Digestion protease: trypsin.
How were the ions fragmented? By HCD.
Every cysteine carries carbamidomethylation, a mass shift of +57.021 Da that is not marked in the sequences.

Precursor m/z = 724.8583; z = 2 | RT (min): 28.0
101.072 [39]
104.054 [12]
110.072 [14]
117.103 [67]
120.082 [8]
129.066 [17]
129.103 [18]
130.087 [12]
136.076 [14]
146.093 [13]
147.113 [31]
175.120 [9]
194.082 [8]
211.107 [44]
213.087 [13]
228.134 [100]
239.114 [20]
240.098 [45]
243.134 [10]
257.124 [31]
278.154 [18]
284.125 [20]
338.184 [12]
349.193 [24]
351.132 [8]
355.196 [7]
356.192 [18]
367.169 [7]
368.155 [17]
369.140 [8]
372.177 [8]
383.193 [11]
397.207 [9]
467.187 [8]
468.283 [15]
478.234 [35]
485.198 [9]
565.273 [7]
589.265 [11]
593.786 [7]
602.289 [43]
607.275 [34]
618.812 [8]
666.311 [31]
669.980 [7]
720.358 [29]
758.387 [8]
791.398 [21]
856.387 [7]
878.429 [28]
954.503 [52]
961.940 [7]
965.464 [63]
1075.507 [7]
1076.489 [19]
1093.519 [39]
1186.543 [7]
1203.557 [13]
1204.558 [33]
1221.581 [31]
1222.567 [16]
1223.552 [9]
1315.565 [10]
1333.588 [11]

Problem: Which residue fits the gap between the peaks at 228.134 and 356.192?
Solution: The gap equals 128.058 and corresponds to glutamine (Q), which has a residue mass of 128.059.

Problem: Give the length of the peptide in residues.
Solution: It contains 13 residues.

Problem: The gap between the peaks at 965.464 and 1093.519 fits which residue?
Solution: For a gap of 128.055, the match is glutamine (Q), with residue mass 128.059.

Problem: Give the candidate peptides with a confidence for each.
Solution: VQQQSSALEEAMK
P(correct): 99%

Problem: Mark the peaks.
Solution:
228.13,b2
965.46,y9
211.11,b2-NH3
602.29,y11-H2O++
1093.52,y10
101.07,imm(Q)
478.23,y4
607.28,y5
1204.56,y11-NH3
257.12,int. QQ
666.31,y12-H2O++
147.11,y1
1221.58,y11
720.36,y6
878.43,y8
349.19,y3
791.40,y7
1076.49,y10-NH3
278.15,y2
356.19,b3
129.10,y1-H2O
1203.56,y11-H2O
338.18,b3-H2O
130.09,y1-NH3
104.05,imm(M)
589.27,y5-H2O
243.13,int. LE
372.18,int. LEE
1075.51,y10-H2O

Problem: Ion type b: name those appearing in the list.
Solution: b2 and b3.

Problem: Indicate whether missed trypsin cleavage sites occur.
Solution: Zero missed sites.

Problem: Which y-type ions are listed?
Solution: y1, y2, y3, y4, y5, y6, y7, y8, y9, y10 and y11.